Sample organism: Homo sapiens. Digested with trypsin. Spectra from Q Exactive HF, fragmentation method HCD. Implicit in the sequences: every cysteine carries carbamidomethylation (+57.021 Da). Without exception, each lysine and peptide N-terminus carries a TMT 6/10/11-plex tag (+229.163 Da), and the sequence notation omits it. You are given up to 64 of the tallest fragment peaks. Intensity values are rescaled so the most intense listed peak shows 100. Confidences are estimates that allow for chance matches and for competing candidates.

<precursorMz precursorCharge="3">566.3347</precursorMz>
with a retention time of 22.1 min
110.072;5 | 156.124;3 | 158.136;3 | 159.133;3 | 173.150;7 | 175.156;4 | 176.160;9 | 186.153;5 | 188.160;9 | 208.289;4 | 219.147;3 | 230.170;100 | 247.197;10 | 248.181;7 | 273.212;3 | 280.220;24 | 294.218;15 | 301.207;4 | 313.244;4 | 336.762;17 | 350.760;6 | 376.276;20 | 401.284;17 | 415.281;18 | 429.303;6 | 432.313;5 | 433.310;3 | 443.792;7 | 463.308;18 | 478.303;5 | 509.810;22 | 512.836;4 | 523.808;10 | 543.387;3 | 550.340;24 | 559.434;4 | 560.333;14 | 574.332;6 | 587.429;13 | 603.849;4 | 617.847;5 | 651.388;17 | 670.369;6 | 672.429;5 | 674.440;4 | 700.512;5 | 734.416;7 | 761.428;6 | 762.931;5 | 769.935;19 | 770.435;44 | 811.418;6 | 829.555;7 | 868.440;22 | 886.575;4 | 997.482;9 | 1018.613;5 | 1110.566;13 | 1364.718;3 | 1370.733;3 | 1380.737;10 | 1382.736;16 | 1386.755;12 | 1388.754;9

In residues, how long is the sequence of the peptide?
Its length is 9 residues.

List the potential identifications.
KLEGCTSSK (99%)

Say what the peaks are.
230.170 intact tag, 294.218 b1++, 350.760 b2++, 376.276 y1, 415.281 b3++, 443.792 b4++, 463.308 y2, 523.808 b5++, 550.340 y3, 559.434 a1, 560.333 precursor-H2O+++, 574.332 b6++, 587.429 b1, 617.847 b7++, 651.388 y4, 700.512 b2, 811.418 y5, 829.555 b3, 868.440 y6, 886.575 b4, 997.482 y7, 1110.566 y8

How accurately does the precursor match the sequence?
With a calculated m/z of 566.3339, the error comes to +1.5 ppm.

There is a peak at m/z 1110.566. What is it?
Peak m/z 1110.566 -> y8: the last 8 residues (LEGCTSSK), charge 1+.

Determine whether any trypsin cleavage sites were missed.
1, namely after K1.

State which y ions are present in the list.
y1, y2, y3, y4, y5, y6, y7 and y8.